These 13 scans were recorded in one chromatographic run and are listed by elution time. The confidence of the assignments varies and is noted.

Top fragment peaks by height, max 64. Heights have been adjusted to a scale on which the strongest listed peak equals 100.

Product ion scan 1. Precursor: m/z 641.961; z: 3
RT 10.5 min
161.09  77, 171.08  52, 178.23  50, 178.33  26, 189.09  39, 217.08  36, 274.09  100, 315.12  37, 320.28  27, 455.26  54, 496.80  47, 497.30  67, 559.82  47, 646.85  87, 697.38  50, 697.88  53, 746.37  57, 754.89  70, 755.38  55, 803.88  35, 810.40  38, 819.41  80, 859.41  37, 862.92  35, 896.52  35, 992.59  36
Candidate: TSEDTSSGS[Phospho]PPKKSPGGPK (85%)
Chemical formula: C76H127N22O34P
Theoretical neutral mass: 1922.8623 Da
Intensity explained: 64%
Backbone bonds with an ion: 5 of 18
Observed mass: 1922.861 Da
Ions assigned: 161.09 a2; 171.08 b2-H2O; 189.09 b2; 217.08 int SE; 455.26 y5; 496.80 y10^2+; 559.82 y12-H3PO4^2+; 646.85 y14-H3PO4^2+; 697.38 y15-H3PO4^2+; 697.88 y15-H3PO4^2+ iso1; 746.37 y15^2+; 754.89 y16-H3PO4^2+; 803.88 y16^2+; 819.41 y17-H3PO4^2+; 862.92 y18-H3PO4^2+; 992.59 y10

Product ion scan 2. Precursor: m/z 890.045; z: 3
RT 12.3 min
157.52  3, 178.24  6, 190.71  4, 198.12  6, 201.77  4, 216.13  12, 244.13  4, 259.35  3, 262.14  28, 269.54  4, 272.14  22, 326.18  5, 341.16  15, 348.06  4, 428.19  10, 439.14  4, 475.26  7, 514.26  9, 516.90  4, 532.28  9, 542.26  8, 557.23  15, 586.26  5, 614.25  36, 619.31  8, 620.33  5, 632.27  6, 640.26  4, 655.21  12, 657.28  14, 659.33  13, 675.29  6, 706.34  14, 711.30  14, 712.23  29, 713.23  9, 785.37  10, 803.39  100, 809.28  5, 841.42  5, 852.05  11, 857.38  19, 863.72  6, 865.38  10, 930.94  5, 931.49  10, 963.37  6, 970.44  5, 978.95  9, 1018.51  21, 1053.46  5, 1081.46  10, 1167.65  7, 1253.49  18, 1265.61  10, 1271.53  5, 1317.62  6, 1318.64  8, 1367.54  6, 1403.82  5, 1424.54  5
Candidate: RDS[Phospho]SEGPPGSEGDGGGQSKPSSGGGVDK (85%) or RDSS[Phospho]EGPPGSEGDGGGQSKPSSGGGVDK (15%)
Chemical formula: C101H163N34O49P
Theoretical neutral mass: 2667.1046 Da
Intensity explained: 76%
Backbone bonds with an ion: 15 of 27
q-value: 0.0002
Observed mass: 2667.113 Da
Ions assigned (best match): 198.12 int SK-H2O; 216.13 int SK; 244.13 y2-H2O; 262.14 y2; 272.14 b2; 341.16 b3-H3PO4; 428.19 b4-H3PO4; 439.14 b3; 475.26 y5; 514.26 y6-H2O; 532.28 y6; 557.23 b5-H3PO4; 614.25 b6-H3PO4; 619.31 y7; 655.21 b5; 659.33 y15^2+; 706.34 y8; 711.30 b7-H3PO4; 712.23 b6; 785.37 y9-H2O; 803.39 y9; 809.28 b7; 857.38 parent-H3PO4^3+; 865.38 b9-H3PO4; 931.49 y10; 963.37 b9; 970.44 y22-NH3^2+; 978.95 y22^2+; 1018.51 y11; 1081.46 b11-H3PO4; 1253.49 b13-H3PO4; 1317.62 y15; 1318.64 y15 iso1; 1367.54 b15-H3PO4

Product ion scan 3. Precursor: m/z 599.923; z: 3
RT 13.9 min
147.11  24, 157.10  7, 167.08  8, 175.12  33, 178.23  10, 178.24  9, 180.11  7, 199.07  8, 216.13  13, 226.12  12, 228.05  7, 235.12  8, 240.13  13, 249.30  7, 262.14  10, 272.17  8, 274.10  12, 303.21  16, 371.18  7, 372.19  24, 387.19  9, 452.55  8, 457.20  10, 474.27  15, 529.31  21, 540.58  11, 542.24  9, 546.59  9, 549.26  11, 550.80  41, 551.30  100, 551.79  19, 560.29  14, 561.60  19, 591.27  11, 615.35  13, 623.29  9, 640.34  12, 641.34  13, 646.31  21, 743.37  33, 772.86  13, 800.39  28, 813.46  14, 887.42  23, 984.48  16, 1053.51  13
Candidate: HPSHSTS[Phospho]PSGPGDEVAR (55%) or HPS[Phospho]HSTSPSGPGDEVAR (20%) or HPSHS[Phospho]TSPSGPGDEVAR (15%) or HPSHST[Phospho]SPSGPGDEVAR (5%)
Observed mass: 1796.747 Da
Ions assigned (best match): 175.12 y1; 235.12 b2; 372.19 y7^2+; 474.27 y4; 646.31 y6; 743.37 y7; 800.39 y8; 887.42 y9; 984.48 y10; 1053.51 y11-H3PO4

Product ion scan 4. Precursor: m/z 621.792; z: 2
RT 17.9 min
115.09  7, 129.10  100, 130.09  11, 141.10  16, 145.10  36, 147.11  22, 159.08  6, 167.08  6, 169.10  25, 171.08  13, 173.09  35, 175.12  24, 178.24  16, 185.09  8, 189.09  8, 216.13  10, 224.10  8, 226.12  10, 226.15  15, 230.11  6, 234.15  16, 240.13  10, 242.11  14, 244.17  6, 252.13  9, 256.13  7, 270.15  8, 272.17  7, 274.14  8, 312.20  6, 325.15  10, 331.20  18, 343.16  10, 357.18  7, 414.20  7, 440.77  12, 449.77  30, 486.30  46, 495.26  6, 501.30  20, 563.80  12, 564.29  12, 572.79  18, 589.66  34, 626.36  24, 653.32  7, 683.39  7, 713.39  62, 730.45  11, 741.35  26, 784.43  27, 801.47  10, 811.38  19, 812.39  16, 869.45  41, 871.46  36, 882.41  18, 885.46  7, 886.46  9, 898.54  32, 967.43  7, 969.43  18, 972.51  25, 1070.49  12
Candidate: TATSASAS[Phospho]PTLR (98%)
Chemical formula: C47H84N15O22P
Theoretical neutral mass: 1241.5653 Da
Intensity explained: 39%
Backbone bonds with an ion: 6 of 11
Observed mass: 1241.569 Da
Ions assigned: 145.10 a2; 173.09 b2; 175.12 y1; 230.11 int ASA; 256.13 b3-H2O; 274.14 b3; 343.16 b4-H2O; 414.20 b5-H2O; 486.30 y4; 572.79 parent-H3PO4^2+; 626.36 y6-H3PO4; 713.39 y7-H3PO4; 784.43 y8-H3PO4; 811.38 y7; 871.46 y9-H3PO4; 882.41 y8; 969.43 y9; 972.51 y10-H3PO4; 1070.49 y10

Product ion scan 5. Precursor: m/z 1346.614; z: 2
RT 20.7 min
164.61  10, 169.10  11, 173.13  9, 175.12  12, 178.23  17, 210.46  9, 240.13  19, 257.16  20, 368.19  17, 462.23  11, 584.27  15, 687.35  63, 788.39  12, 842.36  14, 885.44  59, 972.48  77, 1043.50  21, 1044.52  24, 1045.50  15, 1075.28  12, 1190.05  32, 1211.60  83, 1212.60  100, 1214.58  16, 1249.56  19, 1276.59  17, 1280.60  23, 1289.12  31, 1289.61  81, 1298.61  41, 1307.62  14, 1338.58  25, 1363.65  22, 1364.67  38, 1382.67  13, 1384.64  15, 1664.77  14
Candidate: AKPAAQSEEETATS[Phospho]PAASPTPQSAER (30%) or AKPAAQS[Phospho]EEETATSPAASPTPQSAER (20%) or AKPAAQSEEETAT[Phospho]SPAASPTPQSAER (20%) or AKPAAQSEEET[Phospho]ATSPAASPTPQSAER (20%)
Observed mass: 2691.213 Da
Ions assigned (best match): 175.12 y1; 240.13 int PAA; 368.19 int PAAQ; 462.23 y4; 584.27 int PAAQSE; 687.35 y6; 788.39 y7; 885.44 y8; 972.48 y9; 1043.50 y10; 1211.60 y12; 1212.60 y12 iso1; 1280.60 y13-H3PO4

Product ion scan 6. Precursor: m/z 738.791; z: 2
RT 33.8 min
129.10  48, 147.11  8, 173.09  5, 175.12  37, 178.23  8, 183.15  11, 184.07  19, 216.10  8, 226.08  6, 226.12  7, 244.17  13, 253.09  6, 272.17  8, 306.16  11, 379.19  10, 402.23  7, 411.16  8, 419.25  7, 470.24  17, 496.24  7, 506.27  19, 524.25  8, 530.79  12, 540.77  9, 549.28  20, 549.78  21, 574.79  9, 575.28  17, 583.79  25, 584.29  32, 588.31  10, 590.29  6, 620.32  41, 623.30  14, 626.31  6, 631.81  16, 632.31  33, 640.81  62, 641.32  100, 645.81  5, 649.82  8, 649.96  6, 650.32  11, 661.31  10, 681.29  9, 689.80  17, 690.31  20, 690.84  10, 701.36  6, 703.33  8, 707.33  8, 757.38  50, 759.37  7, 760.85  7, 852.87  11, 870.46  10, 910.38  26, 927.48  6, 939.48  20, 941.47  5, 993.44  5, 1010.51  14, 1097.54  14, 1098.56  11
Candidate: GGS[Phospho]SAS[Phospho]LHNSLMR (98%)
Chemical formula: C52H91N19O25P2S
Theoretical neutral mass: 1475.5629 Da
Intensity explained: 34%
Backbone bonds with an ion: 7 of 12
Observed mass: 1475.567 Da
Ions assigned: 175.12 y1; 184.07 b3-H3PO4; 306.16 y2; 379.19 y6^2+; 419.25 y3; 470.24 y8-H3PO4^2+; 506.27 y4; 549.28 y10-H3PO4^2+; 549.78 y10-H3PO4^2+ iso1; 620.32 y5; 689.80 parent-H3PO4^2+; 690.31 parent-H3PO4^2+ iso1; 757.38 y6; 870.46 y7; 939.48 y8-H3PO4; 1010.51 y9-H3PO4; 1097.54 y10-H3PO4

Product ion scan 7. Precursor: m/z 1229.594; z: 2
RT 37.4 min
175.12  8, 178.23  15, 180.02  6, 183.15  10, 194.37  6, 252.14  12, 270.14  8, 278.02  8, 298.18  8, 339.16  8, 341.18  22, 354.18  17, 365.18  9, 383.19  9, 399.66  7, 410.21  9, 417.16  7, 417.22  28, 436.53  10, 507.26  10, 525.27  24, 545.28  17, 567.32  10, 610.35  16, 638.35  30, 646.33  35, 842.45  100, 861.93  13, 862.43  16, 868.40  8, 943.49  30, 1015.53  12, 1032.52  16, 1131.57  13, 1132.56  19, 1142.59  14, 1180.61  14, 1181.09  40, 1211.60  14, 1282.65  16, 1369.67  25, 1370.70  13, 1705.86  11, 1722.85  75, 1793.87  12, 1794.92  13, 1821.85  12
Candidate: LPSPTAAPQQSAS[Phospho]QATPVTQGQGR (98%)
Chemical formula: C99H165N32O39P
Theoretical neutral mass: 2457.1649 Da
Intensity explained: 71%
Backbone bonds with an ion: 10 of 23
Observed mass: 2457.173 Da
Ions assigned: 175.12 y1; 183.15 a2; 252.14 int PTA-H2O; 270.14 int PTA; 298.18 b3; 341.18 int PTAA; 354.18 int PQQ; 417.22 y4; 525.27 int PSPTAA; 545.28 y5; 567.32 b6; 610.35 a7; 638.35 b7; 646.33 y6; 842.45 y8; 861.93 y17-H3PO4^2+; 862.43 y17-H3PO4^2+ iso1; 943.49 y9; 1131.57 b12-H2O; 1132.56 b12-NH3; 1142.59 y11; 1180.61 parent-H3PO4^2+; 1211.60 y12-H3PO4; 1282.65 y13-H3PO4; 1369.67 y14-H3PO4; 1722.85 y17-H3PO4

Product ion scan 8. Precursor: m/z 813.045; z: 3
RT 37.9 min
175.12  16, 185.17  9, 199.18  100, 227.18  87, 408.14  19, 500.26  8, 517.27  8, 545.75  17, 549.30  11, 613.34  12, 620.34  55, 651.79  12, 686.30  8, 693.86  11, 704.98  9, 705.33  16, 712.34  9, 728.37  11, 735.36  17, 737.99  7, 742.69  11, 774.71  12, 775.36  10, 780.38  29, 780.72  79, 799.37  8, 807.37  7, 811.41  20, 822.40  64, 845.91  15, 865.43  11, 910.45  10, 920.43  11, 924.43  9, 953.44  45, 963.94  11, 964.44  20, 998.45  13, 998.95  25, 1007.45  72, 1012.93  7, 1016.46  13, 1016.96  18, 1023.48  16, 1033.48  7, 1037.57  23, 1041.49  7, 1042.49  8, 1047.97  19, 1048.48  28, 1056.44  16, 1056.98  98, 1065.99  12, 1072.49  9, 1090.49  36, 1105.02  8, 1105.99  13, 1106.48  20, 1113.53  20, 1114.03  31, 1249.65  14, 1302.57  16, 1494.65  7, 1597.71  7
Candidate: ILVSSSRPQS[Phospho]PDHMSDASISSR (95%)
Chemical formula: C96H162N31O39PS
Theoretical neutral mass: 2436.1105 Da
Intensity explained: 70%
Backbone bonds with an ion: 11 of 21
Observed mass: 2436.113 Da
Ions assigned: 175.12 y1; 199.18 a2; 227.18 b2; 545.75 y10^2+; 549.30 y5; 620.34 y6; 651.79 y12^2+; 686.30 y13-H3PO4^2+; 693.86 b13-H3PO4^2+; 735.36 y7; 780.38 parent-H3PO4^3+; 780.72 parent-H3PO4^3+ iso1; 799.37 b14-H2O^2+; 807.37 parent-NH3^3+; 822.40 y8; 920.43 y17-H3PO4^2+; 953.44 y9; 963.94 y18-H3PO4^2+; 964.44 y18-H3PO4^2+ iso1; 1007.45 y19-H3PO4^2+; 1012.93 y18^2+; 1037.57 b10-H3PO4; 1056.44 y19^2+; 1056.98 y20-H3PO4^2+; 1072.49 y10-H2O; 1090.49 y10; 1105.99 y20^2+; 1113.53 y21-H3PO4^2+; 1114.03 y21-H3PO4^2+ iso1; 1249.65 b12-H3PO4; 1302.57 y12; 1597.71 b14-H2O

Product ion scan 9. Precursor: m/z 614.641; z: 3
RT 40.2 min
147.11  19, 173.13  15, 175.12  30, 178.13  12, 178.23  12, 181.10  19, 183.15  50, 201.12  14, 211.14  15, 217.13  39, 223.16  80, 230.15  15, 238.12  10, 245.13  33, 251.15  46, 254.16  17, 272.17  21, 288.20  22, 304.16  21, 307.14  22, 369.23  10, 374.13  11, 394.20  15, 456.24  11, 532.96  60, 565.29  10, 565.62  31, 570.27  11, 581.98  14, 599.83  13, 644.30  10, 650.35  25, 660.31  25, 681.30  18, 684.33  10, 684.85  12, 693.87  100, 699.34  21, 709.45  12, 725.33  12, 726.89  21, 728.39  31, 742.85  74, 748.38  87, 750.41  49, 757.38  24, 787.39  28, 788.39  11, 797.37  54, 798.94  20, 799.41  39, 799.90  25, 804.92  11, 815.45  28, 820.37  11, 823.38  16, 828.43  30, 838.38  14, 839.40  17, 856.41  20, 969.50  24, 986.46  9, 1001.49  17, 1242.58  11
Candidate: FPISTTKIS[Phospho]PKEEER (99%)
Chemical formula: C78H129N20O29P
Theoretical neutral mass: 1840.8972 Da
Intensity explained: 34%
Backbone bonds with an ion: 7 of 14
Observed mass: 1840.901 Da
Ions assigned: 175.12 y1; 217.13 a2; 245.13 b2; 304.16 y2; 394.20 y6^2+; 565.62 y14^3+; 581.98 parent-H3PO4^3+; 599.83 y10-H3PO4^2+; 650.35 y11-H3PO4^2+; 693.87 y12-H3PO4^2+; 699.34 y11^2+; 742.85 y12^2+; 750.41 y13-H3PO4^2+; 787.39 y6; 798.94 y14-H3PO4^2+; 856.41 y7-H3PO4; 969.50 y8-H3PO4

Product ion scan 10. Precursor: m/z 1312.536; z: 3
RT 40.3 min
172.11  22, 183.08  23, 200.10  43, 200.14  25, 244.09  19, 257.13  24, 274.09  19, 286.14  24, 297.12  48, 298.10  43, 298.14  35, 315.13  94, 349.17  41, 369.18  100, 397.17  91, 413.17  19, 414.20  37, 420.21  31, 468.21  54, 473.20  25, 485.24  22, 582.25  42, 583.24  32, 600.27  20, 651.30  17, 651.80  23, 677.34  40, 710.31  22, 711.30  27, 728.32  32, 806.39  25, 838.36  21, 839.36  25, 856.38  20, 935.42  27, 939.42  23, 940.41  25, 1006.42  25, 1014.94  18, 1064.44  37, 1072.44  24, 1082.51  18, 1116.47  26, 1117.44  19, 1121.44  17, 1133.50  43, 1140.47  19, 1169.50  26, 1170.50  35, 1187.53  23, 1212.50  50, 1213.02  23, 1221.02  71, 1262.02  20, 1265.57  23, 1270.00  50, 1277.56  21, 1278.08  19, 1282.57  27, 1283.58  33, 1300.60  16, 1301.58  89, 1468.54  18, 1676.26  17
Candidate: QADVADQQTTELPAENGETENQS[Phospho]PAS[Phospho]EEEKEAKSD (85%)
Chemical formula: C151H241N43O76P2
Theoretical neutral mass: 3934.5791 Da
Intensity explained: 68%
Backbone bonds with an ion: 14 of 34
Observed mass: 3934.586 Da
Ions assigned: 172.11 a2; 183.08 b2-NH3; 200.10 b2; 200.14 int AK; 244.09 int DQ; 257.13 int QQ; 286.14 int ADV; 297.12 b3-H2O; 298.10 b3-NH3; 298.14 int PAE; 315.13 b3; 349.17 y3; 397.17 b4-NH3; 414.20 b4; 420.21 y4; 468.21 y8^2+; 473.20 int DQQT; 485.24 b5; 582.25 b6-H2O; 583.24 b6-NH3; 600.27 b6; 651.30 y12-H3PO4^2+; 651.80 y12-H3PO4^2+ iso1; 677.34 y6; 710.31 b7-H2O; 711.30 b7-NH3; 728.32 b7; 806.39 y7; 838.36 b8-H2O; 839.36 b8-NH3; 856.38 b8; 935.42 y8; 939.42 b9-H2O; 940.41 b9-NH3; 1133.50 y10-H3PO4; 1169.50 b11-H2O; 1170.50 b11-NH3; 1187.53 b11; 1282.57 b12-H2O; 1283.58 b12-NH3; 1300.60 b12; 1301.58 y12-H3PO4

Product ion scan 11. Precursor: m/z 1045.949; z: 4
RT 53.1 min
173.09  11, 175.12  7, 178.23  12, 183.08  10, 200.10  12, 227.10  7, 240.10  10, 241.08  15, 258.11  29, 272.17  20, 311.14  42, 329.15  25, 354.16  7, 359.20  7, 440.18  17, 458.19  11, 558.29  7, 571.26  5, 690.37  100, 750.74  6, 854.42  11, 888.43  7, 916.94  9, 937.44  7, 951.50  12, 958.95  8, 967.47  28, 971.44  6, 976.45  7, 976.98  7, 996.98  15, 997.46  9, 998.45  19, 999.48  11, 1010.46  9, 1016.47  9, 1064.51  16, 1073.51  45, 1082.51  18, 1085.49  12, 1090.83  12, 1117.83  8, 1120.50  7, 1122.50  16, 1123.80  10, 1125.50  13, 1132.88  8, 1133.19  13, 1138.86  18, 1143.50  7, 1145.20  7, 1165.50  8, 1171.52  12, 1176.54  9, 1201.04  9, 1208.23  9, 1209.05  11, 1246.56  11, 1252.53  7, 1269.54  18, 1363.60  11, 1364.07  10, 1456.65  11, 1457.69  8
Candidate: EAQELGS[Phospho]PEDRLQDSSDPDTGSEEEVSSRLS[Phospho]PPHSPR (35%) or EAQELGS[Phospho]PEDRLQDSSDPDTGS[Phospho]EEEVSSRLSPPHSPR (10%) or EAQELGS[Phospho]PEDRLQDSSDPDTGSEEEVSS[Phospho]RLSPPHSPR (10%) or EAQELGS[Phospho]PEDRLQDSSDPDTGSEEEVS[Phospho]SRLSPPHSPR (10%)
Observed mass: 4179.767 Da
Ions assigned (best match): 173.09 a2; 175.12 y1; 183.08 b2-H2O; 200.10 int AQ; 227.10 int PE; 240.10 int QE-H2O; 258.11 int QE; 272.17 y2; 311.14 b3-H2O; 329.15 b3; 359.20 y3; 440.18 b4-H2O; 458.19 b4; 690.37 y6; 888.43 y16-H3PO4^2+; 916.94 y17-H3PO4^2+; 937.44 y16^2+; 967.47 y18-H3PO4^2+; 1016.47 y18^2+; 1073.51 y20-H3PO4^2+; 1122.50 y20^2+; 1171.52 y21-NH3^2+

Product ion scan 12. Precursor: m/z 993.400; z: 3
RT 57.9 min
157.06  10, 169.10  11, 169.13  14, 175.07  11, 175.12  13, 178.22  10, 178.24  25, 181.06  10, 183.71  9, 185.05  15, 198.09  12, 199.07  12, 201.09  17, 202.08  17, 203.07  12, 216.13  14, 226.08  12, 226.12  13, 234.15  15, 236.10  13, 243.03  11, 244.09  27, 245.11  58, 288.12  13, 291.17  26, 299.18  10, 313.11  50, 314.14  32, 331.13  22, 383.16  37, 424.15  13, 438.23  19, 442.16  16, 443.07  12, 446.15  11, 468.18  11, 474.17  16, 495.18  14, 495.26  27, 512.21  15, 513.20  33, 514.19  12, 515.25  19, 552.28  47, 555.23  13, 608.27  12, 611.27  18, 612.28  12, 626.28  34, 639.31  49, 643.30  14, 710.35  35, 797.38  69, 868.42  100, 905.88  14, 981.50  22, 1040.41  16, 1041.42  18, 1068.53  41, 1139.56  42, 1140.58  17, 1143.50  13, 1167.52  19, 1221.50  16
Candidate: DSQDTS[Phospho]AEQSDHDDEVASLASASGGFGSK (60%) or DSQDTSAEQS[Phospho]DHDDEVASLASASGGFGSK (30%) or DSQDT[Phospho]SAEQSDHDDEVASLASASGGFGSK (5%)
Observed mass: 2977.178 Da
Ions assigned (best match): 175.07 a2; 185.05 b2-H2O; 201.09 int AE; 202.08 int SGG; 203.07 b2; 216.13 y2-H2O; 234.15 y2; 244.09 int QD; 291.17 y3; 313.11 b3-H2O; 331.13 b3; 438.23 y4; 446.15 b4; 495.26 y5; 552.28 y6; 639.31 y7; 710.35 y8; 797.38 y9; 868.42 y10; 981.50 y11; 1068.53 y12; 1139.56 y13; 1167.52 y24-H3PO4^2+

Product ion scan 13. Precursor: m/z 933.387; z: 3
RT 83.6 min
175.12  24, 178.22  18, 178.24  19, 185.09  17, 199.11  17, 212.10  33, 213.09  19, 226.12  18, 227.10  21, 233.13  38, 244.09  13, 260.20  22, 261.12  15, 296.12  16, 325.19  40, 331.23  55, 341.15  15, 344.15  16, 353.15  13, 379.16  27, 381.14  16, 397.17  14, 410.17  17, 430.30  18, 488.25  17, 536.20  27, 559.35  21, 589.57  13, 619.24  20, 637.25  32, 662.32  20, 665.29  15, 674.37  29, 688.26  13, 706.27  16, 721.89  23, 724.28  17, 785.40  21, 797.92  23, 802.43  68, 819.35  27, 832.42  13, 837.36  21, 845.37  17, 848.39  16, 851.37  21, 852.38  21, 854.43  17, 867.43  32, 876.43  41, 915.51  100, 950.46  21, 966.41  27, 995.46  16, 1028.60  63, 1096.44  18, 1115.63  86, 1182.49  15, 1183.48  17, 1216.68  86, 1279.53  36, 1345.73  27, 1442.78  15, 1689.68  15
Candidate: YTPYPNLYPDQS[Phospho]PSEDWTMEER (45%) or YTPYPNLY[Phospho]PDQSPSEDWTMEER (15%) or YTPY[Phospho]PNLYPDQSPSEDWTMEER (15%) or YT[Phospho]PYPNLYPDQSPSEDWTMEER (10%)
Observed mass: 2797.139 Da
Ions assigned (best match): 175.12 y1; 665.29 y5; 851.37 y6; 852.38 y6 iso1; 966.41 y7; 995.46 b8-NH3; 1182.49 y9; 1183.48 y9 iso1; 1279.53 y10

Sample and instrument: The sample was prepared from Mus musculus. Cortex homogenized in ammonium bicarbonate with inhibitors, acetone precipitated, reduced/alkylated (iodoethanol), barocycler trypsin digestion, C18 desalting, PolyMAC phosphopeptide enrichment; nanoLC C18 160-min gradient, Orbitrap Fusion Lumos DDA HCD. Conditions of this sample: strain: C57; material: sensorimotor cortex homogenate; treatment: monomeric alpha-synuclein (control); time: 3 months post-injection; extract: phosphopeptide enrichment (PolyMAC). Cleavage enzyme: trypsin. Instrument: Orbitrap Fusion Lumos; fragmentation: HCD.